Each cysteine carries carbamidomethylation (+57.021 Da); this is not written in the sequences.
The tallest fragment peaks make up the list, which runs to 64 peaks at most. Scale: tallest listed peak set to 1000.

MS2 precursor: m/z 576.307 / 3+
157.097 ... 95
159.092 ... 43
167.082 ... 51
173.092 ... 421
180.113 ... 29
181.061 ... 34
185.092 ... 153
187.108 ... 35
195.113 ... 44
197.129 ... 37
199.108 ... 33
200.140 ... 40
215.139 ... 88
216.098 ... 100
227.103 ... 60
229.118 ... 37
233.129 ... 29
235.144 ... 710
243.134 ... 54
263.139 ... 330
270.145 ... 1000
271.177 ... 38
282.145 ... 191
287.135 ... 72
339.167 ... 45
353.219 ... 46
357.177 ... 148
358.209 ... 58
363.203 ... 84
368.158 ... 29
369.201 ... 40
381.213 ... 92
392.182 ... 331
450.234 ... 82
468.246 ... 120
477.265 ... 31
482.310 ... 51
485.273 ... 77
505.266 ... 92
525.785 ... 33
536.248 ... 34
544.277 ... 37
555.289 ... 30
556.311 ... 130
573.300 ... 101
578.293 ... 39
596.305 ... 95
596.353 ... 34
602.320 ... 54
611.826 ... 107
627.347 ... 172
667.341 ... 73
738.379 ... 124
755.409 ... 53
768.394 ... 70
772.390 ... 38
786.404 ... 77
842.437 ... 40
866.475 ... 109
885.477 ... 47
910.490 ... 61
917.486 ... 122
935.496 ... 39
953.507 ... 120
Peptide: YVELPPSVSQAAKSPPG
P(correct): 99%
Mods: none | Explained intensity: 79% | Cleavages seen: 13 of 16 | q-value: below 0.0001 | Organism: Mus musculus | Observed mass: 1725.899 Da | Stretches of unproven order: Y1-V2, P6-S7, P16-G17
Annotated peaks: 173.09 [y2 +PG]; 270.15 [y3 +P]; 357.18 [y4 +S]; 485.27 [y5 +K]; 556.31 [y6 +A]; 627.35 [y7 +A]; 755.41 [y8 +Q]; 842.44 [y9 +S]; 611.83 [y13 2+]; 263.14 [b2 +YV]; 392.18 [b3 +E]; 505.27 [b4 +L]; 602.32 [b5 +P]; 786.40 [b7 +PS]; 885.48 [b8 +V]; 339.17 [y4-H2O]; 468.25 [y5-NH3]; 738.38 [y8-NH3]; 369.20 [y8-H2O 2+]; 768.39 [b7-H2O]; 235.14 [a2]; 157.10 [internal PS-CO]; 167.08 [internal PS-H2O]; 185.09 [internal PS]; 187.11 [internal SV]; 195.11 [internal PP]; 200.14 [internal AK]; 215.14 [internal EL-CO]; 216.10 [internal SQ]; 229.12 [internal VE]; 243.13 [internal EL]; 271.18 [internal AAK]; 282.15 [internal PPS]; 287.14 [internal SQA]; 358.21 [internal AAKS]; 381.21 [internal PPSV]; 596.31 [internal PPSVSQ]

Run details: MHC-II (I-Ab) complexes were immunoprecipitated with Y-3P antibody, acid-eluted and cleaned by SCX and C18 solid-phase extraction. Bacterial pellets were lysed in SDC and digested with Lys-C/trypsin. Nano-LC C18 reversed phase with positive-mode HCD DDA on a Q Exactive. No protease was used to prepare these peptides. The spectra were recorded on Q Exactive.